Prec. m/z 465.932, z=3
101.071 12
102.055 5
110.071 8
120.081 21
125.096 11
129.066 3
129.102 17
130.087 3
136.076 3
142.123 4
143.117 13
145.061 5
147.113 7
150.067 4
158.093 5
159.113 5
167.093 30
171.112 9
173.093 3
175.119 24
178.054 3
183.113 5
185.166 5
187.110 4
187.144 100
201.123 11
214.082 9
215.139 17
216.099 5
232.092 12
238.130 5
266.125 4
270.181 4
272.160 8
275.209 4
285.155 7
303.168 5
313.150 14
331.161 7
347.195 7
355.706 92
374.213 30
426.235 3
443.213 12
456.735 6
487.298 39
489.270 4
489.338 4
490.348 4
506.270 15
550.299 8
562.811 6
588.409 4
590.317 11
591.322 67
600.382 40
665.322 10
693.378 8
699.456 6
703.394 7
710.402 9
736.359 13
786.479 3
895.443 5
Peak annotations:
mz,ion
175.119,y1
710.402,y6
355.706,y6²⁺
456.735,y8²⁺
506.270,y9²⁺
591.322,y11²⁺
215.139,b2
272.160,b3
562.811,b11²⁺
158.093,y1-NH3
693.378,y6-NH3
347.195,y6-NH3²⁺
895.443,y8-NH3
187.144,a2
143.117,internal IG-CO
171.112,internal IG
270.181,internal GLV
101.071,immonium Q
Peptide matches:
1) TIGLVSDPQGRPR [90%]
Modifications: none
Theoretical neutral mass: 1394.7630 Da
Matched intensity: 49%
Cleavages seen: 7 of 12
Protein: Glycoside hydrolase (RAM_08370, A0A9R0U6Z8)
Measured neutral mass: 1394.774 Da
Order not shown by the fragments: T1-I2, S6-D7, P8-R11

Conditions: Species: Amycolatopsis mediterranei S699. Sample details: material: cells. The digesting enzyme was trypsin. MS/MS acquired on Q Exactive.